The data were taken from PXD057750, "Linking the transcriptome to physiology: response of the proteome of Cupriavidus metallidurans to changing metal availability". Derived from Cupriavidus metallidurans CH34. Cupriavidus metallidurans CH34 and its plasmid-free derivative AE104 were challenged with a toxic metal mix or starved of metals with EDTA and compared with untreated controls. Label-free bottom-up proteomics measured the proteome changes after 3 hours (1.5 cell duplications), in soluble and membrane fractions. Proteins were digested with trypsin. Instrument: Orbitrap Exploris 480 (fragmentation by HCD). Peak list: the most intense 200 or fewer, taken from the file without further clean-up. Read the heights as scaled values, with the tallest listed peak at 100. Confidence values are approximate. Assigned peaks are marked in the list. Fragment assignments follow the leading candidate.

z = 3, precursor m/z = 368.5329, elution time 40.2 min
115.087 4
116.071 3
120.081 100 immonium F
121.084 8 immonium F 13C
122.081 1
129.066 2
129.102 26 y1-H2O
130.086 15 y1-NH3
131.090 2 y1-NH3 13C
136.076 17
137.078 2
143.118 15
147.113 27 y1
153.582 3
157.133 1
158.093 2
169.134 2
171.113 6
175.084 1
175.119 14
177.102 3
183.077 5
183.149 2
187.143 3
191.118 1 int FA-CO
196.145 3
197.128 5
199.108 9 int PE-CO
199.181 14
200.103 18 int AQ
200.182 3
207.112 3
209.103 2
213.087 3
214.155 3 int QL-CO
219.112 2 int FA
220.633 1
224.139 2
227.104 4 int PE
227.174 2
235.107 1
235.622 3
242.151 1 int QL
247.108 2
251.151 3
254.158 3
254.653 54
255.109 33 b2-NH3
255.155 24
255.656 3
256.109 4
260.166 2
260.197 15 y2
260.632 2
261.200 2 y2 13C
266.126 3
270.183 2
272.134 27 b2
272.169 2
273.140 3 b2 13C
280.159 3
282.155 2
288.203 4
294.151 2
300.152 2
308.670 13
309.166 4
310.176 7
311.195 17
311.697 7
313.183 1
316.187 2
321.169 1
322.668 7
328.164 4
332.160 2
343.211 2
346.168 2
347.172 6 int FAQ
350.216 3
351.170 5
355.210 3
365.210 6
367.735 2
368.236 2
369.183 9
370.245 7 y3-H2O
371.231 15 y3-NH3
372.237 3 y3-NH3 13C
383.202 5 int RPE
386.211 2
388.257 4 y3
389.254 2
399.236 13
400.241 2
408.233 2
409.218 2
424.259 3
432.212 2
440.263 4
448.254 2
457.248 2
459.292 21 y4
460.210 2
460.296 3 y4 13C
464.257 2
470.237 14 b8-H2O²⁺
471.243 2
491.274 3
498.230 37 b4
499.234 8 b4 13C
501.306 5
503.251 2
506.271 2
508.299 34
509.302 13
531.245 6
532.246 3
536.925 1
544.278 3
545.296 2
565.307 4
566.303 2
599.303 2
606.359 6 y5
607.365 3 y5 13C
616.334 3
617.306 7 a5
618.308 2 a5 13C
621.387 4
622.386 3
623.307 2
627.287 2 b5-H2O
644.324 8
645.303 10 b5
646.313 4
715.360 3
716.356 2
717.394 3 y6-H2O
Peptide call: DRPEFAQLK [99%]
Elemental formula: C49H78N14O15
Theoretical neutral mass: 1102.5771 Da
Mass error: -0.2 ppm
Matched intensity: 48%
Bond coverage: 6 of 8
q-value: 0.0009
Observed mass: 1102.577 Da